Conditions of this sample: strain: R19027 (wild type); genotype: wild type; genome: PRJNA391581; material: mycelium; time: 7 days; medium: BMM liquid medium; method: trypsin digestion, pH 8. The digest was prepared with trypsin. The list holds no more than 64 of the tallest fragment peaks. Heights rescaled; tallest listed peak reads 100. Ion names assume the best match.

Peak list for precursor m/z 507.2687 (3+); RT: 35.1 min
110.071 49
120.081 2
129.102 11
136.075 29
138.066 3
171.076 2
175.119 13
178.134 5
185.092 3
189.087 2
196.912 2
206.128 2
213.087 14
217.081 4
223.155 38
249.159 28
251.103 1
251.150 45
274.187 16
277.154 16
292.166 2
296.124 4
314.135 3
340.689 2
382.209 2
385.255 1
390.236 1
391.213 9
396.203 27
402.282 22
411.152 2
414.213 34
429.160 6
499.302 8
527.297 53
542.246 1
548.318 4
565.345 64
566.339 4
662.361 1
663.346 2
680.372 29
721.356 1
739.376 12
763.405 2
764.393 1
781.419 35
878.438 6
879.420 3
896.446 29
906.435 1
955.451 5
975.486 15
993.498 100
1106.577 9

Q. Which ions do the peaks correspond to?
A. {"y8": 993.498, "y4": 565.345, "b4": 527.297, "immonium H": 110.071, "b2": 251.150, "a2": 223.155, "y6": 781.419, "b3": 414.213, "y5": 680.372, "immonium Y": 136.075, "y7": 896.446, "internal LY-CO": 249.159, "b3-H2O": 396.203, "y3": 402.282, "y2": 274.187, "internal LY": 277.154, "y8-H2O": 975.486, "internal PD": 213.087, "y1": 175.119, "b6": 739.376, "y9": 1106.577, "y6 2+": 391.213, "a4": 499.302, "internal PDTD": 429.160, "y7-H2O": 878.438, "b8": 955.451, "internal DT": 217.081, "internal PDT-H2O": 296.124, "y4-NH3": 548.318, "y7-NH3": 879.420, "internal PD-CO": 185.092, "internal PDT": 314.135, "y6-H2O": 763.405, "internal DT-CO": 189.087, "y6-H2O 2+": 382.209, "y5 2+": 340.689, "internal YK": 292.166, "y5-NH3": 663.346, "y5-H2O": 662.361, "y3-NH3": 385.255, "y6-NH3": 764.393, "internal LYL": 390.236}

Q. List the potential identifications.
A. HLYLPDTDYKVR
Assignment confidence: 99%
Also possible: nothing close

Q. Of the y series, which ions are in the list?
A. y1, y2, y3, y4, y5, y6, y7, y8 and y9.

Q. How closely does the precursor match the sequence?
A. +0.8 ppm, based on a calculated m/z of 507.2683.